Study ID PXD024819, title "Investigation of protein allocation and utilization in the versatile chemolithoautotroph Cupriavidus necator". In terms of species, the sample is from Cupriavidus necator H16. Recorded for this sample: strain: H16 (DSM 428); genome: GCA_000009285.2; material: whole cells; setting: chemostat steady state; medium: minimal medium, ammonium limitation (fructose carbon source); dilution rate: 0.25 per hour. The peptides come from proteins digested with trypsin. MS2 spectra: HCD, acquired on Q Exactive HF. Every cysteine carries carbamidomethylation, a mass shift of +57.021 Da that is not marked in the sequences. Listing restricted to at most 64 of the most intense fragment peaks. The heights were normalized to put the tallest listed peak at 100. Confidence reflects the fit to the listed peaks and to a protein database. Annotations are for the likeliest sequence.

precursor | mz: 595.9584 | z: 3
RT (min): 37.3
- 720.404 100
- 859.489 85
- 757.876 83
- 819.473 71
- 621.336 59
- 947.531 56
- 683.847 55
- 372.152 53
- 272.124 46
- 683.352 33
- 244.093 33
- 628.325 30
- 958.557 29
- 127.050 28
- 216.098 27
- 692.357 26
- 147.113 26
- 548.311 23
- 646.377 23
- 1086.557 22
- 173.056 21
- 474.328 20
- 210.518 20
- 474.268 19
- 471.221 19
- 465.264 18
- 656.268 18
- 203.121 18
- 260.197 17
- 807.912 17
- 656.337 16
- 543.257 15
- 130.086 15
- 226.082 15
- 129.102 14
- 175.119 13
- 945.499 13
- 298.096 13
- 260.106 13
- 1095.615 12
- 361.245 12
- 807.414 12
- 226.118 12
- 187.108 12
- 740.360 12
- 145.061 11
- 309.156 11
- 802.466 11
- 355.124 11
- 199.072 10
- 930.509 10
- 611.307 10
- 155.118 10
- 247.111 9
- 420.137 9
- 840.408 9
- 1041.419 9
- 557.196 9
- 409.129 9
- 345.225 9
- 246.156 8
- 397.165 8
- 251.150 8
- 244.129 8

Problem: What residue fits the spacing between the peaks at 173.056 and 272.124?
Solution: The step is 99.068; valine (V) has residue mass 99.068 and matches it.

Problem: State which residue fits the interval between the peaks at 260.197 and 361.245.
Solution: gap=101.048; residue=threonine (T); residue mass=101.048

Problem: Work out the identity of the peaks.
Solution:
m/z 147.11: y1
m/z 260.20: y2
m/z 361.25: y3
m/z 474.33: y4
m/z 646.38: y6
m/z 802.47: y8
m/z 859.49: y9
m/z 958.56: y10
m/z 1095.62: y11
m/z 548.31: y11 2+
m/z 628.33: y12 2+
m/z 692.36: y13 2+
m/z 757.88: y14 2+
m/z 807.41: y15 2+
m/z 173.06: b2
m/z 272.12: b3
m/z 1041.42: b10
m/z 129.10: y1-H2O
m/z 130.09: y1-NH3
m/z 683.35: y13-H2O 2+
m/z 683.85: y13-NH3 2+
m/z 145.06: a2
m/z 244.13: a3
m/z 260.11: internal MQ
m/z 298.10: internal CH
m/z 397.17: internal CHV
m/z 420.14: internal MQC
m/z 557.20: internal MQCH
m/z 807.91: y15 2+ 13C

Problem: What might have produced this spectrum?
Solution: GDVMQCHVGGVGDLTIK (almost certain, 99%)
Further peaks fit a co-eluting peptide: NEQVVFEVAR, charge 2, m/z 595.81; its peaks: y1 175.12, b2 244.09, y2 246.16, y3 345.23, b3 372.15, b4 471.22, y4 474.27, y5 621.34, y6 720.40, y7 819.47, y8 947.53